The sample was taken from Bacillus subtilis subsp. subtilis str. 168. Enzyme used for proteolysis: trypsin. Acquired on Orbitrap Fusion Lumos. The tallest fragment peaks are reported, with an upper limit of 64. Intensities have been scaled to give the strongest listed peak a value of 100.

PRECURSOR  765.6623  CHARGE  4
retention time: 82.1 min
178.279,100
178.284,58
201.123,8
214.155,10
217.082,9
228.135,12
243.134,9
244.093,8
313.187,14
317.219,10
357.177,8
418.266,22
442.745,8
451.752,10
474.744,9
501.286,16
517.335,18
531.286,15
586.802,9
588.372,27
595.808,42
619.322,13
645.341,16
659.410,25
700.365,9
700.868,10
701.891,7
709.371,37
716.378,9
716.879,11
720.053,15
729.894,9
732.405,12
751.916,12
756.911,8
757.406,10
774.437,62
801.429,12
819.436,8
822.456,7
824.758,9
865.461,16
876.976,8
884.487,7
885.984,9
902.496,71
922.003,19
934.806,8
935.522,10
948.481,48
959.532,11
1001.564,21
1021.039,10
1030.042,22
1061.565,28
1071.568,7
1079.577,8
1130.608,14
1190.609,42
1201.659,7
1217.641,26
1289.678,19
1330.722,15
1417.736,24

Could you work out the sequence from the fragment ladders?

Converting the precursor at m/z 765.6623 (4+) to neutral mass gives 3058.620 Da.

y ions, from the C-terminus, starting at water plus a proton (19.018):
y(n) 317.219: +298.201 = a gap of unknown composition
y(n) 418.266: +101.047 = T
y(n) 517.335: +99.069 = V
y(n) 588.372: +71.037 = A
y(n) 659.410: +71.038 = A
y(n) 774.437: +115.027 = D
y(n) 902.496: +128.059 = Q
y(n) 1001.564: +99.068 = V
y(n) 1130.608: +129.044 = E
y(n) 1217.641: +87.033 = S
y(n) 1330.722: +113.081 = L/I
MH+ minus the last y ion: 1728.91 = a gap of unknown composition

The b ions, taken from the N-terminus, build up from a proton (1.007):
b(n) 619.322: +618.315 = a gap of unknown composition
b(n) 732.405: +113.083 = L/I
b(n) 819.436: +87.031 = S
b(n) 948.481: +129.045 = E
b(n) 1061.565: +113.084 = L/I
b(n) 1190.609: +129.044 = E
b(n) 1289.678: +99.069 = V
b(n) 1417.736: +128.058 = Q

b 1417.736 plus y 1330.722 differs from the neutral mass plus two protons by 312.18 = a gap of unknown composition

Putting the steps together: [618.315 Da]LSELEVQ[312.18 Da]LSEVQDAAVT[298.201 Da]. This is not a full sequence. Leu and Ile weigh the same, so both are written L.

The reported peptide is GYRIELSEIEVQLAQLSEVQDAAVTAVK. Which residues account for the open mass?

618.315: GYRIE, 618.313 by calculation
312.18: LAQ, 312.180 by calculation
298.201: AVK, 298.200 by calculation
The whole peptide comes to 3058.619 Da, against 3058.620 measured.

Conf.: 0.99
Peak identities:
y3 317.22
y4 418.27
y5 517.34
y6 588.37
y7 659.41
y8 774.44
y9 902.50
y9(2+) 451.75
y10 1001.56
y10(2+) 501.29
y11 1130.61
y12 1217.64
y13 1330.72
y14(2+) 729.89
y17(2+) 885.98
y18(2+) 935.52
b5 619.32
b6 732.41
b7 819.44
b8 948.48
b8(2+) 474.74
b9 1061.57
b9(2+) 531.29
b10 1190.61
b10(2+) 595.81
b11 1289.68
b11(2+) 645.34
b12 1417.74
b12(2+) 709.37
b14(2+) 801.43
b15(2+) 865.46
b16(2+) 922.00
b18(2+) 1030.04
b19(2+) 1079.58
y4-NH3(2+) 201.12
y8-NH3 757.41
y9-H2O 884.49
y9-H2O(2+) 442.75
y17-H2O(2+) 876.98
b10-H2O(2+) 586.80
b12-H2O(2+) 700.37
b13-H2O(2+) 756.91
b18-H2O(2+) 1021.04
int(SE) 217.08
int(VQ) 228.14
int(IE) 243.13
int(QD) 244.09
int(QLA) 313.19
int(EVQ) 357.18
b12-H2O(2+) M+1 700.87